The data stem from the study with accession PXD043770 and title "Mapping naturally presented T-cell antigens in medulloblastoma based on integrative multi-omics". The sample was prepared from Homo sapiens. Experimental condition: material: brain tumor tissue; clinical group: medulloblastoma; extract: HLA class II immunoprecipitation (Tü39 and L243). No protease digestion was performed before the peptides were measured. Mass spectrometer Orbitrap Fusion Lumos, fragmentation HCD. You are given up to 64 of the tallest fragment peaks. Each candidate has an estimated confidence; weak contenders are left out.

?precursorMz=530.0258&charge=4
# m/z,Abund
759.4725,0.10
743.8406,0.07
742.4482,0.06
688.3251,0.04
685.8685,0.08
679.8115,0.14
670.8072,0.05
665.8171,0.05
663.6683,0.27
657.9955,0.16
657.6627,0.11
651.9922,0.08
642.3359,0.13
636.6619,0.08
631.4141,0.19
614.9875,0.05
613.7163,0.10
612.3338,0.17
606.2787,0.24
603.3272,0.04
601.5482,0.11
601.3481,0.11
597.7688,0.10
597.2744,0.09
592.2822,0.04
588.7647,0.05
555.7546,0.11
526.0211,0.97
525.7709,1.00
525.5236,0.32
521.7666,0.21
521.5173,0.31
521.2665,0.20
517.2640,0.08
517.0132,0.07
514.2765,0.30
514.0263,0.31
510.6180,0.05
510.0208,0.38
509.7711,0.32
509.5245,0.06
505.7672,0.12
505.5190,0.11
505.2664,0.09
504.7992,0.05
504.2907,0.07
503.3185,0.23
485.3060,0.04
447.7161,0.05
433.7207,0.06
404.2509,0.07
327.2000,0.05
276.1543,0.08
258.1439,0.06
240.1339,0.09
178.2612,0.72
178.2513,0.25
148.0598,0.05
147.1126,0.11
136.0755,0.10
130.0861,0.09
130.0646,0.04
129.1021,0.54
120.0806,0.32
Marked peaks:
m/z 147.1126: y1
m/z 276.1543: y2
m/z 404.2509: y3
m/z 503.3185: y4
m/z 631.4141: y5
m/z 759.4725: y6
m/z 612.3338: y10++
m/z 685.8685: y11++
m/z 663.6683: y15+++
m/z 447.7161: b6++
m/z 555.7546: b8++
m/z 606.2787: b9++
m/z 679.8115: b10++
m/z 743.8406: b11++
m/z 657.6627: b15+++
m/z 129.1021: y1-H2O
m/z 130.0861: y1-NH3
m/z 258.1439: y2-H2O
m/z 485.3060: y4-H2O
m/z 742.4482: y6-NH3
m/z 603.3272: y10-H2O++
m/z 597.2744: b9-H2O++
m/z 597.7688: b9-NH3++
m/z 670.8072: b10-H2O++
m/z 514.0263: precursor-CH4SO++++
m/z 525.5236: precursor-H2O++++
m/z 525.7709: precursor-NH3++++
m/z 120.0806: imm(F)
m/z 514.2765: precursor-CH4SO++++ 13C
m/z 526.0211: precursor-NH3++++ 13C
m/z 657.9955: b15+++ 13C
Top candidate: KM[Oxidation]REWFSETFQKVKEK
Posterior probability: 0.98
Elemental formula: C96H149N25O27S; Precursor mass error: -1.6 ppm; Intensity explained: 60%; Backbone bonds with an ion: 11 of 15; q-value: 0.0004; Protein: Apolipoprotein C-I (APOC1, P02654); Residues: 63-78; Protein's organism: Homo sapiens; Observed mass: 2116.074 Da; Order not shown by the fragments: M2-W5, S7-E8